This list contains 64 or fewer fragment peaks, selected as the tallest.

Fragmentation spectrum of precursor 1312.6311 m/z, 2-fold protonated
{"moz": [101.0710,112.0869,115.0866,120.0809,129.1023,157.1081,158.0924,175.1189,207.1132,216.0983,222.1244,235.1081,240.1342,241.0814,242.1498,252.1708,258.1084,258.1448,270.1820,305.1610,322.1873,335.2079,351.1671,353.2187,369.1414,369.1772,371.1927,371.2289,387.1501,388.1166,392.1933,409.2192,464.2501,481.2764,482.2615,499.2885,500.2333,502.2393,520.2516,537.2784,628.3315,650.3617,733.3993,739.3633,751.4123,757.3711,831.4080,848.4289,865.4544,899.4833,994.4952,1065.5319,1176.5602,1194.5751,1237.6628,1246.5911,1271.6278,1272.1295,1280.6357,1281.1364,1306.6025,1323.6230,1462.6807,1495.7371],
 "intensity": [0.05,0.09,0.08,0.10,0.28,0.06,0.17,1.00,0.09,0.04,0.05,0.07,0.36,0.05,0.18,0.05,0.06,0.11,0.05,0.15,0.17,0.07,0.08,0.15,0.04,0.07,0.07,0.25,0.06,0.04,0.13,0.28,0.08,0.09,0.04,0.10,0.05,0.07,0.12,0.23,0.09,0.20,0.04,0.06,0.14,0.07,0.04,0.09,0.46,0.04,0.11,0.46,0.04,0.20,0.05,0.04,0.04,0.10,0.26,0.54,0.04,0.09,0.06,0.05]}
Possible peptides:
#1 EKLQEEM(ox)LQREEAENTLQSFR 99%
Molecular formula: C109H178N32O41S
Calculated monoisotopic mass: 2623.2548 Da
Bonds covered: 16 of 20
Taxon: Homo sapiens
Observed mass: 2623.248 Da
Ion assignments: 175.1189 = y1; 322.1873 = y2; 409.2192 = y3; 537.2784 = y4; 650.3617 = y5; 751.4123 = y6; 865.4544 = y7; 994.4952 = y8; 1065.5319 = y9; 1194.5751 = y10; 1323.6230 = y11; 258.1448 = b2; 371.2289 = b3; 499.2885 = b4; 628.3315 = b5; 757.3711 = b6; 157.1081 = y1-18; 158.0924 = y1-17; 305.1610 = y2-17; 392.1933 = y3-17; 520.2516 = y4-17; 733.3993 = y6-18; 848.4289 = y7-17; 1176.5602 = y10-18; 1306.6025 = y11-17; 1462.6807 = y12-17; 240.1342 = b2-18; 353.2187 = b3-18; 481.2764 = b4-18; 482.2615 = b4-17; 739.3633 = b6-18; 1495.7371 = b12-64; 1280.6357 = precursor-64^2; 207.1132 = int SF-28; 216.0983 = int NT; 235.1081 = int SF; 242.1498 = int LQ; 258.1084 = int QE; 369.1414 = int QEE-18; 371.1927 = int LQE; 387.1501 = int QEE; 500.2333 = int LQEE; 101.0710 = Q immonium; 112.0869 = R-17 immonium; 120.0809 = F immonium; 1281.1364 = precursor-64^2 isotope

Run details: Sample species: Homo sapiens. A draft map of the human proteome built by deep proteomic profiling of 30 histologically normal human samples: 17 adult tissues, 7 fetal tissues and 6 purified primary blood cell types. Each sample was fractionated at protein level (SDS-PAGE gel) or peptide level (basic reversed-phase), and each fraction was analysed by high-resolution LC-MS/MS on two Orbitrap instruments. Experimental condition: clinical group: histologically normal; time: adult; material: B cells; extract: basic reversed-phase peptide fractionation; method: basic reversed-phase fractionation, LTQ Orbitrap Velos; fraction: 32. The enzyme used for digestion was trypsin. Which fragmentation method? HCD.